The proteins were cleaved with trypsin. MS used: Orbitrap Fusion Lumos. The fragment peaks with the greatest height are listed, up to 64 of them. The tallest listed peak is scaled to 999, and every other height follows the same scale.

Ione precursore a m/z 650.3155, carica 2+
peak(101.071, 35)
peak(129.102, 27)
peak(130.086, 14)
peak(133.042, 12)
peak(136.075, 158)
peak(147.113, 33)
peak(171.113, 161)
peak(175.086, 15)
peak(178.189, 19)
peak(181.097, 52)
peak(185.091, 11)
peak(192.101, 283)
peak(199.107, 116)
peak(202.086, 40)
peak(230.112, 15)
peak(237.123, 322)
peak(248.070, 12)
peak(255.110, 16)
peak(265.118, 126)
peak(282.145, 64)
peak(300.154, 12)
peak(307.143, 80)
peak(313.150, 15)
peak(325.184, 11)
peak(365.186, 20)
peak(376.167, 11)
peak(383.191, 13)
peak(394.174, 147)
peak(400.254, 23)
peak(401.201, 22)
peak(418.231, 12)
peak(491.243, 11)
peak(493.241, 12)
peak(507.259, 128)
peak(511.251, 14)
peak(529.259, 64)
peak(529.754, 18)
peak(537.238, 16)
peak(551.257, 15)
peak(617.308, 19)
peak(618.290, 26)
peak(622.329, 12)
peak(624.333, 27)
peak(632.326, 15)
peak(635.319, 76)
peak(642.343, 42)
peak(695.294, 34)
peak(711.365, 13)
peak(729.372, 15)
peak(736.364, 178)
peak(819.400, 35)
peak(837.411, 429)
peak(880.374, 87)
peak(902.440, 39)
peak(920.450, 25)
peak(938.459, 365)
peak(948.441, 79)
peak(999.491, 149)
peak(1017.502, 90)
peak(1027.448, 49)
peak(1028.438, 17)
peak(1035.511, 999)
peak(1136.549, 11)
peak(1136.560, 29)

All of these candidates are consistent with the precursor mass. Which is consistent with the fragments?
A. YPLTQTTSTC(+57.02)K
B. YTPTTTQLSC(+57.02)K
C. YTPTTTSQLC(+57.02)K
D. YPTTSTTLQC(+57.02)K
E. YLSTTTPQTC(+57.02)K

YTPTTTQLSC(+57.02)K, option B.

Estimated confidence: 99%
Peak assignments:
147.113,y1
307.143,y2
394.174,y3
507.259,y4
635.319,y5
736.364,y6
837.411,y7
938.459,y8
1035.511,y9
1136.560,y10
265.118,b2
129.102,y1-18
130.086,y1-17
376.167,y3-18
617.308,y5-18
618.290,y5-17
819.400,y7-18
920.450,y8-18
1017.502,y9-18
237.123,a2
171.113,TP-28 internal
181.097,TP-18 internal
199.107,TP internal
230.112,TQ internal
248.070,SC(+57.02) internal
282.145,TPT-18 internal
300.154,TPT internal
401.201,TPTT internal
529.259,PTTTQ internal
642.343,PTTTQL internal
101.071,immonium Q
133.042,immonium C(cam)
136.075,immonium Y